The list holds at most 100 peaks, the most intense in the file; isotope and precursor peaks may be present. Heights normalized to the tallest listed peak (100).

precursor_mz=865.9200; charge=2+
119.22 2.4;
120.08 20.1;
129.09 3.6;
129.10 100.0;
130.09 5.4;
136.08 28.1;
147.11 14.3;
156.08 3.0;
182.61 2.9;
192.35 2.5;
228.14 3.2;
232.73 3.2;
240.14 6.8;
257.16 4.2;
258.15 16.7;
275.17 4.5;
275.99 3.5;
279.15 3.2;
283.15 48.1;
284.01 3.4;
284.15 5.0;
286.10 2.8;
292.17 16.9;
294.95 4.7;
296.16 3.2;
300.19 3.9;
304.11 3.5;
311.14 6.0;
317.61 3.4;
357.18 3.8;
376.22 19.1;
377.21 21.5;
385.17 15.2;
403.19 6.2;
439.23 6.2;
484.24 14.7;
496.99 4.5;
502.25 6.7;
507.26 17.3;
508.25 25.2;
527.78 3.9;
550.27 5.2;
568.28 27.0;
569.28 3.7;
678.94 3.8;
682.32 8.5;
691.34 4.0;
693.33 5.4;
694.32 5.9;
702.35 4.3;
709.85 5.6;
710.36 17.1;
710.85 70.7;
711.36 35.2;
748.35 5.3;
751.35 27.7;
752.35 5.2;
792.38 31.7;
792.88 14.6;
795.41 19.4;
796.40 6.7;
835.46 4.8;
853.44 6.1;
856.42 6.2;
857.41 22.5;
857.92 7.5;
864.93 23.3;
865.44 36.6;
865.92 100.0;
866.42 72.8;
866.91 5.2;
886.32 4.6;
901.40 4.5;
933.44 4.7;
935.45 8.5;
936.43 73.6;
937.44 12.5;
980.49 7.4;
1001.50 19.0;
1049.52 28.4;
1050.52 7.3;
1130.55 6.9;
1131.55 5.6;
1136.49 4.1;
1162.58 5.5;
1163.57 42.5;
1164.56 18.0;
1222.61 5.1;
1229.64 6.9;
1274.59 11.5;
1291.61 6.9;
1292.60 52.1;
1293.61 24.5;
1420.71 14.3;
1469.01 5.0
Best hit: FYKENLGQGWMTQ[Deamidated]K
Estimated probability: 60%
Other possibilities: FYKENLGQ[Deamidated]GWMTQK 35%
Protein: Epoxide hydrolase 1 (EPHX1, P07099) | Species: Homo sapiens | Neutral mass: 1729.825 Da
Matched peaks (top candidate): 147.11 is y1, 377.21 is y3, 508.25 is y4, 694.32 is y5, 751.35 is y6, 936.43 is y8, 1049.52 is y9, 1163.57 is y10, 1292.60 is y11, 1420.71 is y12, 710.85 is y12^2+, 792.38 is y13^2+, 311.14 is b2, 439.23 is b3, 568.28 is b4, 682.32 is b5, 795.41 is b6, 980.49 is b8, 792.88 is b13^2+, 129.10 is y1-18, 130.09 is y1-17, 258.15 is y2-18, 1274.59 is y11-18, 702.35 is y12-17^2+, 550.27 is b4-18, 283.15 is a2, 857.41 is precursor-17^2+, 865.92 is precursor^2+, 228.14 is internal NL, 292.17 is internal YK, 357.18 is internal ENL, 120.08 is imm F, 136.08 is imm Y, 284.15 is a2 isotope, 569.28 is b4 isotope, 711.36 is y12^2+ isotope, 752.35 is y6 isotope, 866.42 is precursor^2+ isotope, 937.44 is y8 isotope, 1050.52 is y9 isotope, 1293.61 is y11 isotope

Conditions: Sampled organism(s): Homo sapiens. Cleaved with trypsin. Fragment ions were generated by HCD.